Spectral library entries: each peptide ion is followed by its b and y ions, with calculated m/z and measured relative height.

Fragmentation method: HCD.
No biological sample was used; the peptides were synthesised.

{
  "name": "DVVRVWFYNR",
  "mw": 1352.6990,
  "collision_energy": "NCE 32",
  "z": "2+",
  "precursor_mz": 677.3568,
  "msms": [
  {"mz": 175.119, "intensity": 325, "ion": "y1"},
  {"mz": 215.103, "intensity": 219, "ion": "b2"},
  {"mz": 289.162, "intensity": 45, "ion": "y2"},
  {"mz": 314.171, "intensity": 54, "ion": "b3"},
  {"mz": 378.214, "intensity": 9, "ion": "b6²⁺"},
  {"mz": 451.748, "intensity": 7, "ion": "b7²⁺"},
  {"mz": 452.225, "intensity": 62, "ion": "y3"},
  {"mz": 470.272, "intensity": 118, "ion": "b4"},
  {"mz": 520.775, "intensity": 35, "ion": "y7²⁺"},
  {"mz": 533.279, "intensity": 6, "ion": "b8²⁺"},
  {"mz": 569.341, "intensity": 60, "ion": "b5"},
  {"mz": 570.309, "intensity": 58, "ion": "y8²⁺"},
  {"mz": 599.294, "intensity": 122, "ion": "y4"},
  {"mz": 619.843, "intensity": 1000, "ion": "y9²⁺"},
  {"mz": 755.420, "intensity": 114, "ion": "b6"},
  {"mz": 785.373, "intensity": 268, "ion": "y5"},
  {"mz": 884.441, "intensity": 222, "ion": "y6"},
  {"mz": 902.488, "intensity": 154, "ion": "b7"},
  {"mz": 1065.552, "intensity": 90, "ion": "b8"},
  {"mz": 1179.595, "intensity": 108, "ion": "b9"}
]
}

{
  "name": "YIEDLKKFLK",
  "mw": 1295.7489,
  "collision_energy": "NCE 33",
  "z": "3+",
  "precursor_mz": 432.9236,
  "msms": [
  {"mz": 147.113, "intensity": 1000, "ion": "y1"},
  {"mz": 204.136, "intensity": 93, "ion": "y3²⁺"},
  {"mz": 260.197, "intensity": 402, "ion": "y2"},
  {"mz": 268.184, "intensity": 18, "ion": "y4²⁺"},
  {"mz": 277.155, "intensity": 250, "ion": "b2"},
  {"mz": 332.231, "intensity": 105, "ion": "y5²⁺"},
  {"mz": 388.773, "intensity": 756, "ion": "y6²⁺"},
  {"mz": 406.197, "intensity": 29, "ion": "b3"},
  {"mz": 407.265, "intensity": 572, "ion": "y3"},
  {"mz": 446.287, "intensity": 378, "ion": "y7²⁺"},
  {"mz": 510.808, "intensity": 871, "ion": "y8²⁺"},
  {"mz": 521.224, "intensity": 69, "ion": "b4"},
  {"mz": 535.360, "intensity": 808, "ion": "y4"},
  {"mz": 567.350, "intensity": 664, "ion": "y9²⁺"},
  {"mz": 663.455, "intensity": 548, "ion": "y5"},
  {"mz": 762.403, "intensity": 63, "ion": "b6"},
  {"mz": 776.539, "intensity": 253, "ion": "y6"},
  {"mz": 891.566, "intensity": 400, "ion": "y7"},
  {"mz": 1020.609, "intensity": 216, "ion": "y8"}
]
}

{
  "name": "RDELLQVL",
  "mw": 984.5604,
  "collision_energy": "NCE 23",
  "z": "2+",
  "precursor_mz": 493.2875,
  "msms": [
  {"mz": 132.102, "intensity": 150, "ion": "y1"},
  {"mz": 231.170, "intensity": 285, "ion": "y2"},
  {"mz": 257.635, "intensity": 4, "ion": "b4²⁺"},
  {"mz": 272.135, "intensity": 1, "ion": "b2"},
  {"mz": 314.177, "intensity": 165, "ion": "b5²⁺"},
  {"mz": 359.229, "intensity": 30, "ion": "y3"},
  {"mz": 378.206, "intensity": 348, "ion": "b6²⁺"},
  {"mz": 401.178, "intensity": 10, "ion": "b3"},
  {"mz": 427.740, "intensity": 135, "ion": "b7²⁺"},
  {"mz": 472.313, "intensity": 5, "ion": "y4"},
  {"mz": 514.262, "intensity": 168, "ion": "b4"},
  {"mz": 627.346, "intensity": 294, "ion": "b5"},
  {"mz": 755.405, "intensity": 1000, "ion": "b6"},
  {"mz": 854.473, "intensity": 252, "ion": "b7"}
]
}

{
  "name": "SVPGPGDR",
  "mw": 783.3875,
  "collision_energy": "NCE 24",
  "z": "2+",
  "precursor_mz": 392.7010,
  "msms": [
  {"mz": 175.119, "intensity": 21, "ion": "y1"},
  {"mz": 187.108, "intensity": 61, "ion": "b2"},
  {"mz": 222.614, "intensity": 45, "ion": "y4²⁺"},
  {"mz": 251.124, "intensity": 4, "ion": "y5²⁺"},
  {"mz": 290.146, "intensity": 1, "ion": "y2"},
  {"mz": 299.651, "intensity": 1000, "ion": "y6²⁺"},
  {"mz": 347.167, "intensity": 5, "ion": "y3"},
  {"mz": 349.185, "intensity": 1, "ion": "y7²⁺"},
  {"mz": 444.220, "intensity": 92, "ion": "y4"},
  {"mz": 501.242, "intensity": 111, "ion": "y5"},
  {"mz": 598.294, "intensity": 288, "ion": "y6"}
]
}

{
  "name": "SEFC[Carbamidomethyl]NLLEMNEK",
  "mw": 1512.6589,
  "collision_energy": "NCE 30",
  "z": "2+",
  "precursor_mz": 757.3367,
  "msms": [
  {"mz": 147.113, "intensity": 126, "ion": "y1"},
  {"mz": 217.082, "intensity": 787, "ion": "b2"},
  {"mz": 276.155, "intensity": 99, "ion": "y2"},
  {"mz": 364.150, "intensity": 215, "ion": "b3"},
  {"mz": 390.198, "intensity": 353, "ion": "y3"},
  {"mz": 521.239, "intensity": 575, "ion": "y4"},
  {"mz": 524.181, "intensity": 24, "ion": "b4"},
  {"mz": 575.765, "intensity": 56, "ion": "y9²⁺"},
  {"mz": 638.224, "intensity": 18, "ion": "b5"},
  {"mz": 649.299, "intensity": 78, "ion": "y10²⁺"},
  {"mz": 650.281, "intensity": 803, "ion": "y5"},
  {"mz": 751.308, "intensity": 114, "ion": "b6"},
  {"mz": 763.365, "intensity": 1000, "ion": "y6"},
  {"mz": 876.450, "intensity": 402, "ion": "y7"},
  {"mz": 990.492, "intensity": 699, "ion": "y8"},
  {"mz": 1150.523, "intensity": 511, "ion": "y9"},
  {"mz": 1297.592, "intensity": 282, "ion": "y10"}
]
}

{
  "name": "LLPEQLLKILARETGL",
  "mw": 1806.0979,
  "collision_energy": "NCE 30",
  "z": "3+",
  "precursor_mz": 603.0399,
  "msms": [
  {"mz": 132.102, "intensity": 30, "ion": "y1"},
  {"mz": 189.123, "intensity": 26, "ion": "y2"},
  {"mz": 227.175, "intensity": 314, "ion": "b2"},
  {"mz": 290.171, "intensity": 9, "ion": "y3"},
  {"mz": 324.228, "intensity": 5, "ion": "b3"},
  {"mz": 380.222, "intensity": 14, "ion": "y7²⁺"},
  {"mz": 419.214, "intensity": 4, "ion": "y4"},
  {"mz": 436.764, "intensity": 20, "ion": "y8²⁺"},
  {"mz": 453.271, "intensity": 2, "ion": "b4"},
  {"mz": 500.811, "intensity": 23, "ion": "y9²⁺"},
  {"mz": 557.353, "intensity": 14, "ion": "y10²⁺"},
  {"mz": 575.315, "intensity": 38, "ion": "y5"},
  {"mz": 581.329, "intensity": 109, "ion": "b5"},
  {"mz": 613.895, "intensity": 16, "ion": "y11²⁺"},
  {"mz": 646.352, "intensity": 142, "ion": "y6"},
  {"mz": 677.924, "intensity": 92, "ion": "y12²⁺"},
  {"mz": 694.413, "intensity": 8, "ion": "b6"},
  {"mz": 742.446, "intensity": 81, "ion": "y13²⁺"},
  {"mz": 759.436, "intensity": 166, "ion": "y7"},
  {"mz": 790.972, "intensity": 1000, "ion": "y14²⁺"},
  {"mz": 807.497, "intensity": 4, "ion": "b7"},
  {"mz": 838.509, "intensity": 3, "ion": "b15²⁺"},
  {"mz": 847.514, "intensity": 24, "ion": "y15²⁺"},
  {"mz": 872.520, "intensity": 111, "ion": "y8"},
  {"mz": 935.592, "intensity": 16, "ion": "b8"},
  {"mz": 1000.615, "intensity": 77, "ion": "y9"},
  {"mz": 1048.677, "intensity": 3, "ion": "b9"},
  {"mz": 1113.699, "intensity": 48, "ion": "y10"},
  {"mz": 1226.783, "intensity": 20, "ion": "y11"},
  {"mz": 1354.842, "intensity": 7, "ion": "y12"},
  {"mz": 1483.884, "intensity": 2, "ion": "y13"}
]
}

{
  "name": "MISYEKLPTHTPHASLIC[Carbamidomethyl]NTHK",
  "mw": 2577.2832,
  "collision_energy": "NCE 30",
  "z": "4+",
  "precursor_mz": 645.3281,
  "msms": [
  {"mz": 147.113, "intensity": 174, "ion": "y1"},
  {"mz": 245.132, "intensity": 301, "ion": "b2"},
  {"mz": 284.172, "intensity": 33, "ion": "y2"},
  {"mz": 330.150, "intensity": 26, "ion": "y5²⁺"},
  {"mz": 332.164, "intensity": 44, "ion": "b3"},
  {"mz": 385.219, "intensity": 33, "ion": "y3"},
  {"mz": 386.692, "intensity": 42, "ion": "y6²⁺"},
  {"mz": 443.234, "intensity": 57, "ion": "y7²⁺"},
  {"mz": 499.262, "intensity": 40, "ion": "y4"},
  {"mz": 505.921, "intensity": 41, "ion": "y13³⁺"},
  {"mz": 512.594, "intensity": 37, "ion": "b13³⁺"},
  {"mz": 565.284, "intensity": 88, "ion": "b15³⁺"},
  {"mz": 590.798, "intensity": 61, "ion": "y10²⁺"},
  {"mz": 639.325, "intensity": 258, "ion": "y11²⁺"},
  {"mz": 652.348, "intensity": 36, "ion": "y17³⁺"},
  {"mz": 659.293, "intensity": 150, "ion": "y5"},
  {"mz": 689.848, "intensity": 58, "ion": "y12²⁺"},
  {"mz": 695.362, "intensity": 58, "ion": "y18³⁺"},
  {"mz": 749.716, "intensity": 131, "ion": "y19³⁺"},
  {"mz": 758.378, "intensity": 93, "ion": "y13²⁺"},
  {"mz": 768.387, "intensity": 84, "ion": "b13²⁺"},
  {"mz": 772.377, "intensity": 120, "ion": "y6"},
  {"mz": 778.727, "intensity": 1000, "ion": "y20³⁺"},
  {"mz": 811.400, "intensity": 50, "ion": "b21³⁺"},
  {"mz": 816.422, "intensity": 206, "ion": "y21³⁺"},
  {"mz": 847.422, "intensity": 67, "ion": "b15²⁺"},
  {"mz": 857.428, "intensity": 389, "ion": "y15²⁺"},
  {"mz": 885.461, "intensity": 73, "ion": "y7"},
  {"mz": 903.964, "intensity": 47, "ion": "b16²⁺"},
  {"mz": 913.970, "intensity": 113, "ion": "y16²⁺"},
  {"mz": 972.493, "intensity": 94, "ion": "y8"},
  {"mz": 978.018, "intensity": 42, "ion": "y17²⁺"},
  {"mz": 1042.539, "intensity": 42, "ion": "y18²⁺"},
  {"mz": 1043.530, "intensity": 89, "ion": "y9"},
  {"mz": 1277.642, "intensity": 67, "ion": "y11"}
]
}

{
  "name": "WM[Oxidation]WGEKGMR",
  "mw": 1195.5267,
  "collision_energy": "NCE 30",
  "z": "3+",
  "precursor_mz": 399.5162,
  "msms": [
  {"mz": 175.119, "intensity": 165, "ion": "y1"},
  {"mz": 246.142, "intensity": 42, "ion": "y4²⁺"},
  {"mz": 306.159, "intensity": 60, "ion": "y2"},
  {"mz": 334.122, "intensity": 52, "ion": "b2"},
  {"mz": 339.174, "intensity": 115, "ion": "y6²⁺"},
  {"mz": 363.181, "intensity": 1000, "ion": "y3"},
  {"mz": 432.213, "intensity": 117, "ion": "y7²⁺"},
  {"mz": 491.276, "intensity": 203, "ion": "y4"},
  {"mz": 505.731, "intensity": 190, "ion": "y8²⁺"},
  {"mz": 620.318, "intensity": 65, "ion": "y5"},
  {"mz": 677.340, "intensity": 415, "ion": "y6"},
  {"mz": 863.419, "intensity": 45, "ion": "y7"}
]
}